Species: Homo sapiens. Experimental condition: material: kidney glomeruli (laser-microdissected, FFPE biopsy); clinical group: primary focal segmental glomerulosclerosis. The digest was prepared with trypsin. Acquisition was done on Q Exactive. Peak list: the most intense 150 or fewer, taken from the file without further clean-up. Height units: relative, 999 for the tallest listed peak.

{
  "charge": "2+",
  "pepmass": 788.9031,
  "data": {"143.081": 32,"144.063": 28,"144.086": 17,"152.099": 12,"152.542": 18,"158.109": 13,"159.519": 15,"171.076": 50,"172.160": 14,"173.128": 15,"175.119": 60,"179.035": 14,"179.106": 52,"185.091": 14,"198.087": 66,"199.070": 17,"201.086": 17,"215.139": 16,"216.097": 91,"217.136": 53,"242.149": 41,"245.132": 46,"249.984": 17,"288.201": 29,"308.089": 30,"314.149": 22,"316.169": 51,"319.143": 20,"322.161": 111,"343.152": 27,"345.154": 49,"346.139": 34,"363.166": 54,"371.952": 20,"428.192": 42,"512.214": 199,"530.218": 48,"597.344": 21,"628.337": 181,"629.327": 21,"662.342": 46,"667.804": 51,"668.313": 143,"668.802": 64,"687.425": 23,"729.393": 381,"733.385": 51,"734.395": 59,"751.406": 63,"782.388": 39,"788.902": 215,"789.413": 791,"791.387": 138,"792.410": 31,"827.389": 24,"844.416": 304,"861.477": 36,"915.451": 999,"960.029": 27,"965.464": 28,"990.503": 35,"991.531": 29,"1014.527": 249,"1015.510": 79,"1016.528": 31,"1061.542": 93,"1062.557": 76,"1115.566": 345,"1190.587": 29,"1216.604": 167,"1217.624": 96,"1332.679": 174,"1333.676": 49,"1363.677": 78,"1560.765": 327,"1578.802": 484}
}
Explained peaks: 175.119 (y1), 288.201 (y2), 662.342 (y6), 733.385 (y7), 861.477 (y8), 990.503 (y9), 1061.542 (y10), 1190.587 (y11), 1332.679 (y13), 245.132 (b2), 316.169 (b3), 844.416 (b8), 915.451 (b9), 827.389 (b8-NH3), 217.136 (a2), 788.902 (prec^2+), 1333.676 (y13 iso1)
Best match: MIAAEAEKAASESLR (prob. 99%)
Modifications: none
Calculated mass: 1575.7927 Da
Mass error: -0.6 ppm
Share of listed intensity explained: 30%
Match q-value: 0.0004
Protein match: Podocin (NPHS2, Q9NP85)
Residues: 292-306
Order taken from the database: M1-I2, A10-S13